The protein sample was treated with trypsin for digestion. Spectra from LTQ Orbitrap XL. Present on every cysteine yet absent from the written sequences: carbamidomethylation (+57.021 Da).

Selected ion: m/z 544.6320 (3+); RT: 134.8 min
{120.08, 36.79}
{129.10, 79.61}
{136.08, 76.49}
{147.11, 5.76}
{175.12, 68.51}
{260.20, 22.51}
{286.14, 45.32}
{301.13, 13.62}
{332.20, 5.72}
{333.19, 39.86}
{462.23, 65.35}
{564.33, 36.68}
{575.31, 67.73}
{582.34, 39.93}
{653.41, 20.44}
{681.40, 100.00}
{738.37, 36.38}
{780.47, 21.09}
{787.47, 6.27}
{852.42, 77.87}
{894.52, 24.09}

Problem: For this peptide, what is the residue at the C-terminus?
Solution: Arginine, i.e. R.

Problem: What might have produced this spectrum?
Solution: RQPVTVVNYLEGTR
Chance of being right: 0.99
Other possibilities: n/a

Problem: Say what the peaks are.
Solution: y1 (175.12); y3 (333.19); y4 (462.23); y5 (575.31); y6 (738.37); y7 (852.42); b5 (582.34); b6 (681.40); b7 (780.47); b8 (894.52); b5-H2O (564.33); b6-H2O^2+ (332.20); a6 (653.41); Imm-Y (136.08)

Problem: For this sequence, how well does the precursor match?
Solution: Error in ppm: -3.0 (calculated m/z 544.6336).

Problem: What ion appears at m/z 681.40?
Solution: m/z 681.40 is identified as b6, representing the first 6 residues (RQPVTV), charge 1+.

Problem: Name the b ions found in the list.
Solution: b5, b6, b7 and b8.

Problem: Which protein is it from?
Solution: Acyltransferase (PP_0332, Q88R02), residues 167 to 180.